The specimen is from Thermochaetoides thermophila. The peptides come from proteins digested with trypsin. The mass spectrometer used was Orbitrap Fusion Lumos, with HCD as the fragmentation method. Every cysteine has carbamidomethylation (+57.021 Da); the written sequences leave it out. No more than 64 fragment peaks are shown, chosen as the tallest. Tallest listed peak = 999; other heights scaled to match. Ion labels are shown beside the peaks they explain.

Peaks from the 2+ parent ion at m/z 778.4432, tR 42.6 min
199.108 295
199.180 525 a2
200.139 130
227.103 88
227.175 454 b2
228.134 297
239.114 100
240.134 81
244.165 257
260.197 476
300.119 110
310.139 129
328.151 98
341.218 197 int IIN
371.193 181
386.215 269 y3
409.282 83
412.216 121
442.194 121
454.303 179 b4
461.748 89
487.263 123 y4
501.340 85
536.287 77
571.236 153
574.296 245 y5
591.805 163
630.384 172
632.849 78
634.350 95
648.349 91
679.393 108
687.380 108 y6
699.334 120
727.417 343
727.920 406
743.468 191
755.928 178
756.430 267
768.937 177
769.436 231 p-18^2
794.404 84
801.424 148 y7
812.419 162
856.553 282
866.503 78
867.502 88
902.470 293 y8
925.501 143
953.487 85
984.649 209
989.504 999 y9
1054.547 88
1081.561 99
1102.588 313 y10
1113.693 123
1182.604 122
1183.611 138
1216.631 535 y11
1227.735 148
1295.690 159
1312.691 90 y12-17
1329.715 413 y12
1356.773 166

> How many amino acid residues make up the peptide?
Residue count: 14.

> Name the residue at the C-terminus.
Arginine, written R.

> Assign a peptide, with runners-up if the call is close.
LIINLSTNLSTPNR
Posterior probability: 99%

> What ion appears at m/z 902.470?
m/z: 902.470 | Ion: y8 | Description: the last 8 residues (TNLSTPNR), charge 1+

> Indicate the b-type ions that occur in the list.
b2 and b4.